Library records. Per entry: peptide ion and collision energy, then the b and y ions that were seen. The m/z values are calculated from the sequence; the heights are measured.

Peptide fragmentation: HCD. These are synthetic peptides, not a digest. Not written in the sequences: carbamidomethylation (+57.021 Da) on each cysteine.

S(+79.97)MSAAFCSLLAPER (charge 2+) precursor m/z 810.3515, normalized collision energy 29
175.119	15	y1
299.046	16	b2
386.078	15	b3
401.214	100	y3
472.251	80	y4
585.336	41	y5
698.420	17	y6
785.452	39	y7
945.482	71	y8
1092.551	94	y9
1163.588	70	y10
1234.625	28	y11

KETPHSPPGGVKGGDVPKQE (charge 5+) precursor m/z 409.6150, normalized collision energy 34
148.060	46	y1
251.137	78	y4++
258.145	5	b2
276.119	30	y2
297.156	46	b5++
340.672	35	b6++
359.193	14	b3
389.198	19	b7++
404.214	49	y3
443.902	3	b14+++
456.245	14	b4
466.235	14	b9++
479.254	3	y9++
482.244	27	b15+++
494.746	14	b10++
501.267	100	y4
530.274	11	y16+++
544.280	19	b11++
593.304	19	b5
634.336	3	y13++
665.349	3	b14++
680.336	24	b6
988.485	3	b10

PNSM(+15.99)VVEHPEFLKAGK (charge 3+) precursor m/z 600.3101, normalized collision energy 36
147.113	32	y1
204.134	39	y2
212.103	52	b2
275.171	51	y3
299.135	17	b3
403.266	23	y4
445.261	32	y8++
446.170	13	b4
455.708	3	b8++
513.790	18	y9++
516.350	12	y5
545.239	19	b5
568.756	5	b10++
627.846	5	y11++
644.307	12	b6
663.419	29	y6
677.380	14	y12++
773.350	6	b7
792.461	23	y7
851.435	11	y15++
889.514	100	y8
1026.573	21	y9
1155.616	9	y10
1254.684	12	y11